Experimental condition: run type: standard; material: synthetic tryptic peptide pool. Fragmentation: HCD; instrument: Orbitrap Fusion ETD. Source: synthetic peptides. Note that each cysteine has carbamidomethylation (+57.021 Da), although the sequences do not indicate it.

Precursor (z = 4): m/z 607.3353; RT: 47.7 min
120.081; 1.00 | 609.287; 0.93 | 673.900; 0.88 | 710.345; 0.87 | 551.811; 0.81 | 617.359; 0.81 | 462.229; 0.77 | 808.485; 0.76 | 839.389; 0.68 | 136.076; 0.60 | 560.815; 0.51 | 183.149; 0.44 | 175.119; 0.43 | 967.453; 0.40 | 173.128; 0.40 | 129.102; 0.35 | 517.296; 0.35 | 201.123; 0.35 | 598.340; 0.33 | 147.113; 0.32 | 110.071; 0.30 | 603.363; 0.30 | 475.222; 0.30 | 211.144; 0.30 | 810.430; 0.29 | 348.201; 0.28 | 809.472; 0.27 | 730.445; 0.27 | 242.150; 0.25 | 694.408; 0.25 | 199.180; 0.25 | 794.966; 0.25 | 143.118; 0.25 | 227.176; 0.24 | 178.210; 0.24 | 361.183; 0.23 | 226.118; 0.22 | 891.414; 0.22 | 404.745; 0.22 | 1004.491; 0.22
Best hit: HPLHLPIPQSLLLQETFTADR [near certain, 99%]
Molecular formula: C111H176N30O31
Calculated monoisotopic mass: 2425.3118 Da
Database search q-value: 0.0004
Measured neutral mass: 2425.312 Da
Peak assignments:
Imm-H	110.071
Imm-F	120.081
internal SL-28	173.128
y1	175.119
internal PL-28	183.149
internal LL-28	199.180
internal SL	201.123
internal PL	211.144
internal PQ	226.118
internal LL	227.176
internal LQ	242.150
b3	348.201
y3	361.183
b7^2	404.745
y4	462.229
y8-18^2	475.222
b9^2	517.296
b10-18^2	551.811
b10^2	560.815
b5	598.340
b11^2	617.359
b12^2	673.900
y6	710.345
b13^2	730.445
b7	808.485
y7	839.389
y8	967.453